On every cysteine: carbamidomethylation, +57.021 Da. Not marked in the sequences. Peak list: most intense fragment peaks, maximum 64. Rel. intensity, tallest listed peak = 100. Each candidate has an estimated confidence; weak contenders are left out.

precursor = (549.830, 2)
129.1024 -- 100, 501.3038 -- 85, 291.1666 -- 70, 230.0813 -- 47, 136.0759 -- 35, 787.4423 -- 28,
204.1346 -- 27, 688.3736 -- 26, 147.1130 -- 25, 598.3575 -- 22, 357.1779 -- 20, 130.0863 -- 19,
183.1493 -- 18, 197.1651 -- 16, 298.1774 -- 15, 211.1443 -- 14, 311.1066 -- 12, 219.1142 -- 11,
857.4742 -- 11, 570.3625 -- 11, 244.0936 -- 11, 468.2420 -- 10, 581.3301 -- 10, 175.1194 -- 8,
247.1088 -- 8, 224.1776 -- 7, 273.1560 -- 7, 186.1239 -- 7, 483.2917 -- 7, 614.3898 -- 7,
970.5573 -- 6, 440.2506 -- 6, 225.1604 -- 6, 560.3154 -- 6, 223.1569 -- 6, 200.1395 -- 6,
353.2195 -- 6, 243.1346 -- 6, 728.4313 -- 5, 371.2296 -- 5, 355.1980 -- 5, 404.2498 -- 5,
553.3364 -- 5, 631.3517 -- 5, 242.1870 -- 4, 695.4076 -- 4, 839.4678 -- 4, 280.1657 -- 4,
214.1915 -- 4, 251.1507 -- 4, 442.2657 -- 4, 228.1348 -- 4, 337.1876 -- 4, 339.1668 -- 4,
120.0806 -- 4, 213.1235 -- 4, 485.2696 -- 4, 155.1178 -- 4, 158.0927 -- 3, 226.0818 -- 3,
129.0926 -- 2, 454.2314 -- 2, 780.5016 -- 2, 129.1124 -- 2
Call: KLENIPISGK (0.99)
Modifications: none | Cleavages seen: 9 of 9 | From protein: (R)-2-hydroxyglutaryl-CoA dehydratase, beta subunit, putative (TDE_0389, Q73QQ4) | Location: 211-220 | Measured neutral mass: 1097.645 Da | Stretches of unproven order: none
Fragment ions:
mz,ion
129.1024,y1-H2O
130.0863,y1-NH3
147.1130,y1
183.1493,internal-IP-CO
186.1239,y2-H2O
200.1395,internal-NI-CO
204.1346,y2
211.1443,internal-IP
214.1915,a2
224.1776,b2-H2O
225.1604,b2-NH3
226.0818,internal-EN-H2O
228.1348,internal-NI
242.1870,b2
243.1346,internal-LE
244.0936,internal-EN
273.1560,y3-H2O
280.1657,internal-PIS-H2O
291.1666,y3
298.1774,internal-PIS
339.1668,internal-LEN-H2O
353.2195,b3-H2O
355.1980,internal-PISG
357.1779,internal-LEN
371.2296,b3
404.2498,y4
454.2314,internal-ENIP
468.2420,b4-NH3
483.2917,y5-H2O
485.2696,b4
501.3038,y5
570.3625,a5
581.3301,b5-NH3
598.3575,b5
614.3898,y6
695.4076,b6
728.4313,y7
839.4678,y8-H2O
857.4742,y8
970.5573,y9

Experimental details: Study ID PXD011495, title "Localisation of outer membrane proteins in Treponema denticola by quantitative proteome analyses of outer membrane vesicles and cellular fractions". Sample origin: Treponema denticola ATCC 35405. The proteins had been digested by trypsin. Fragment spectra were generated by HCD and measured on Q Exactive.